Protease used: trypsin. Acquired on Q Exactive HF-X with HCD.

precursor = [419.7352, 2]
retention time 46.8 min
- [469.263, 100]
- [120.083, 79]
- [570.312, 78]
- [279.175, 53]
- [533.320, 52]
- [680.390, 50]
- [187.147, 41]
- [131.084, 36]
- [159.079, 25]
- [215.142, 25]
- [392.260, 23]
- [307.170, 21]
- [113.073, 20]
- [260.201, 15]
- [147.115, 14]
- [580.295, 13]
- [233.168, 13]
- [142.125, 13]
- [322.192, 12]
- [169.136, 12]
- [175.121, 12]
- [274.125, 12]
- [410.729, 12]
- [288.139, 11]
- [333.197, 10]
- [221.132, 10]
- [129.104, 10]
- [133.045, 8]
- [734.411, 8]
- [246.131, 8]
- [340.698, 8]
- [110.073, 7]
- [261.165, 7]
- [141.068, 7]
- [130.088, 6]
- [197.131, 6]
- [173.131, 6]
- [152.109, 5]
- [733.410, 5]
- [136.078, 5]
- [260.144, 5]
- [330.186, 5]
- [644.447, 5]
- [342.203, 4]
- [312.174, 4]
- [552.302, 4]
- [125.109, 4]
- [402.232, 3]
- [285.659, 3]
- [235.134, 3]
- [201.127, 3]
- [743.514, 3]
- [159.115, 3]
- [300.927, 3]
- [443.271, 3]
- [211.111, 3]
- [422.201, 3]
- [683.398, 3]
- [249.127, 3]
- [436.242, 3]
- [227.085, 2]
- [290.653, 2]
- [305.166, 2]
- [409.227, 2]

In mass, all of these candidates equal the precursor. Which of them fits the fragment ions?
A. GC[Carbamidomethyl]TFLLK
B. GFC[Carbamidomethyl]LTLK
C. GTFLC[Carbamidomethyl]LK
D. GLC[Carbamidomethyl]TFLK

Answer: C, GTFLC[Carbamidomethyl]LK. b and y ions that find a matching peak: 2 for A, 2 for B, 6 for C and 2 for D.

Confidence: very likely
Annotated peaks:
ion	m/z
imm F	120.083
y1-H2O+	129.104
y1-NH3+	130.088
a2+	131.084
imm C(cam)	133.045
b2-H2O+	141.068
y1+	147.115
b2+	159.079
y2+	260.201
b3-H2O+	288.139
y5++	340.698
precursor-H2O++	410.729
y4+	533.320
y5+	680.390